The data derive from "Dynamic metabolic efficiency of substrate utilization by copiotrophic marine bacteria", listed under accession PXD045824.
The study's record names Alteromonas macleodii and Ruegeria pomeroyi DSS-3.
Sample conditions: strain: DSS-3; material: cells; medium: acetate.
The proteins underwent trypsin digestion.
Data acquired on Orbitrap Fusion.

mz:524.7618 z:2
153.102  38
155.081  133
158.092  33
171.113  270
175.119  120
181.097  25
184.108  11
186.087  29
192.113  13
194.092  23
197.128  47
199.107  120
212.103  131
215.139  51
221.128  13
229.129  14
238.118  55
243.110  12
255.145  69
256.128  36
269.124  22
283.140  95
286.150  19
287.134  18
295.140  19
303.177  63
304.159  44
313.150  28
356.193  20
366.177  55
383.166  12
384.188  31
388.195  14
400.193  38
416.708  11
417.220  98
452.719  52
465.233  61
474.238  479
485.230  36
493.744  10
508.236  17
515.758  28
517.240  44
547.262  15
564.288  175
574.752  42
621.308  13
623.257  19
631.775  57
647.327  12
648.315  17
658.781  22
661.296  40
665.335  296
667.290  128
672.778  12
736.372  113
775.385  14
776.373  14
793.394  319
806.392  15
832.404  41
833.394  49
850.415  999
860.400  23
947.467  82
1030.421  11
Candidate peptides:
#1 TPGGATFNGAR (confidence 99%)
Monoisotopic mass: 1047.5098 Da
Mass error: -0.7 ppm
Protein: Outer membrane porin (SPO3430, Q5LMY2)
Position in protein: 91-101
Precursor neutral mass: 1047.509 Da
Residues whose order the peaks leave open: G9-A10
Peak assignments:
y(9) 850.415
y(10)^2 474.238
y(8) 793.394
y(6) 665.335
a(2) 171.113
y(5) 564.288
PG internal 155.081
PGG internal 212.103
b(2) 199.107
y(1) 175.119
y(7) 736.372
y(4) 417.220
PGGA internal 283.140
y(10) 947.467
y(3) 303.177
y(10)-H2O^2 465.233
b(3)-H2O 238.118
b(5)-H2O 366.177
y(9)-NH3 833.394
y(9)-H2O 832.404
y(4)-NH3 400.193
b(3) 256.128
b(6) 485.230
y(1)-NH3 158.092
b(5) 384.188
GGA internal 186.087
b(4) 313.150
parent-H2O^2 515.758
b(2)-H2O 181.097
a(5) 356.193
y(3)-NH3 286.150
b(4)-H2O 295.140
GGAT internal 287.134
y(6)-NH3 648.315
y(5)-NH3 547.262
y(8)-H2O^2 388.195
y(8)-NH3 776.373
y(8)-H2O 775.385
y(2)-NH3 229.129
y(6)-H2O 647.327
NGA internal 243.110
y(9)-H2O^2 416.708